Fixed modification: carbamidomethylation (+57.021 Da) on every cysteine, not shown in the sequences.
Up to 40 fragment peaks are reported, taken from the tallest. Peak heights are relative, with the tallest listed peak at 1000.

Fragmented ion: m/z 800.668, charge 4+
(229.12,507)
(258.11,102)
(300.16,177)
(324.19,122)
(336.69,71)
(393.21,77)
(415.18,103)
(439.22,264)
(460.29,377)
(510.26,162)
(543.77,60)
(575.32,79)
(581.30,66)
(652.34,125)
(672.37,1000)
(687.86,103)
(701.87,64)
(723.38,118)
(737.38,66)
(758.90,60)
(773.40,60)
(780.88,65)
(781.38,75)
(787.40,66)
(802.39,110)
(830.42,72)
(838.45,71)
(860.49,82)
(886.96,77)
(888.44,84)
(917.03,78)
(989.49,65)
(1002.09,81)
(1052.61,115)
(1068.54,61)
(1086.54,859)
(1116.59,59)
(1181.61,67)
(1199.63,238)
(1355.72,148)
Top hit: EVLDAAAGLEGHIFNLGHGVLPTTDPDALTR
Reliability: 0.90
Runners-up: nothing close
Modified residues: none | Calculated mass: 3198.6309 Da | Share of listed intensity explained: 77% | Bonds covered: 10 of 30 | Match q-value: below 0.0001 | Protein match: Uroporphyrinogen decarboxylase (hemE, A0ABY6IG21) | Residues: 313-343
Peak assignments: 672.37 = y6, 1086.54 = y10, 229.12 = b2, 460.29 = y4, 439.22 = b4-H2O, 1199.63 = y11, 300.16 = int(LDA), 510.26 = b5-H2O, 1355.72 = y13, 652.34 = b7-H2O, 324.19 = b3-H2O, 415.18 = int(PTTD), 258.11 = int(DAA), 888.44 = y8, 575.32 = y5, 336.69 = y6(2+), 1181.61 = y11-H2O, 581.30 = b6-H2O, 787.40 = y7, 989.49 = y9, 1068.54 = y10-H2O, 543.77 = y10(2+)

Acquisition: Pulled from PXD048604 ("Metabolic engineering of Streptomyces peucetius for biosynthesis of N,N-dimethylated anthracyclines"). The sample under study is from Streptomyces peucetius subsp. caesius. The proteins underwent trypsin digestion. How were the spectra acquired? On Q Exactive HF, using HCD.